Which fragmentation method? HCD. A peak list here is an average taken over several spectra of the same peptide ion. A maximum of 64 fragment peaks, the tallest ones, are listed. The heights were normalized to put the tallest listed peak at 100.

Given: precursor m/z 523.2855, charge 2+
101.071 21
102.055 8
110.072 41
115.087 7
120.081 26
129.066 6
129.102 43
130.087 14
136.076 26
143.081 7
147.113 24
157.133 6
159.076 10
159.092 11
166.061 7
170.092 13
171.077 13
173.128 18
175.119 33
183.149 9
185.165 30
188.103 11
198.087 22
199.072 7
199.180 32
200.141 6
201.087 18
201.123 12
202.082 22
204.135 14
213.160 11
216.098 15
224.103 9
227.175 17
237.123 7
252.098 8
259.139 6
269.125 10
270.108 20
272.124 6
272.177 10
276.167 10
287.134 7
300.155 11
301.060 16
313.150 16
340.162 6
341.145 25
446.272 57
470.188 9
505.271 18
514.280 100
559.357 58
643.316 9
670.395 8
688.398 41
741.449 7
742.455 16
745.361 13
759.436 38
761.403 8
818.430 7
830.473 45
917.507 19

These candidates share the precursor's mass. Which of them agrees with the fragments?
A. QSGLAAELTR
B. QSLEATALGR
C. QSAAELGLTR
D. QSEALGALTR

C
How many b and y ions match? 5 for A, 4 for B, 10 for C and 5 for D.

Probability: 99%
Identified fragments: 175.119 is y_1, 276.167 is y_2, 446.272 is y_4, 559.357 is y_5, 688.398 is y_6, 759.436 is y_7, 830.473 is y_8, 917.507 is y_9, 216.098 is b_2, 287.134 is b_3, 670.395 is y_6-H2O, 198.087 is b_2-H2O, 199.072 is b_2-NH3, 269.125 is b_3-H2O, 270.108 is b_3-NH3, 340.162 is b_4-H2O, 341.145 is b_4-NH3, 470.188 is b_5-NH3, 101.071 is a_1, 188.103 is a_2, 259.139 is a_3, 514.280 is precursor-H2O++, 115.087 is AA-CO internal, 143.081 is AA internal, 159.076 is SA internal, 201.087 is AE internal, 272.124 is AAE internal, 300.155 is ELG internal, 102.055 is immonium E